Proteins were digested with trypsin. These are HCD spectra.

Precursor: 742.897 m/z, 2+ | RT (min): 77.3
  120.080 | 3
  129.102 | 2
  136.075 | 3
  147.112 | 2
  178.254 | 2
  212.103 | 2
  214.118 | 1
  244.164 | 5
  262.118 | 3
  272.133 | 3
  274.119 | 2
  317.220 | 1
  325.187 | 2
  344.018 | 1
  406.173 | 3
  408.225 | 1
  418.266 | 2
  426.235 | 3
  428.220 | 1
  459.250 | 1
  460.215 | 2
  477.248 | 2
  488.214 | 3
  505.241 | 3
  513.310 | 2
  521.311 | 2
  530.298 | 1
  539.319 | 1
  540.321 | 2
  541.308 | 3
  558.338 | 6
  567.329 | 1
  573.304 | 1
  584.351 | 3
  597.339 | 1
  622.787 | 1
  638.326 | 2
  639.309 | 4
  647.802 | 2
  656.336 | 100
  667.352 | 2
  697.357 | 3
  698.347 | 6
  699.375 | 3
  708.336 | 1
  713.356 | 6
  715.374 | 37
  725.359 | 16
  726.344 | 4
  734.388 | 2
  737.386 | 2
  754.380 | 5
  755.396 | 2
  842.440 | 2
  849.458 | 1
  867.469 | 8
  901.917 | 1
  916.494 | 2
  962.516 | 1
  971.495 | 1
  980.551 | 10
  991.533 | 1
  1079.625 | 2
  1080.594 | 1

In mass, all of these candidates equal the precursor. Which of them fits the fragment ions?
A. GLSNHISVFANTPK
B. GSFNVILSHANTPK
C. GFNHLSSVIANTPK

B, sequence GSFNVILSHANTPK. The b and y ions that match come to 4 for A, 13 for B and 5 for C.

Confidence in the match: almost certain, 99%
Labelled peaks: 120.080 -> immonium F; 129.102 -> y1-18; 147.112 -> y1; 244.164 -> y2; 274.119 -> b3-18; 406.173 -> b4; 459.250 -> y4; 477.248 -> a5; 488.214 -> b5-17; 505.241 -> b5; 530.298 -> y5; 540.321 -> y10^2; 597.339 -> y11^2; 667.352 -> y6; 734.388 -> precursor-17^2; 754.380 -> y7; 849.458 -> y8-18; 867.469 -> y8; 980.551 -> y9; 1079.625 -> y10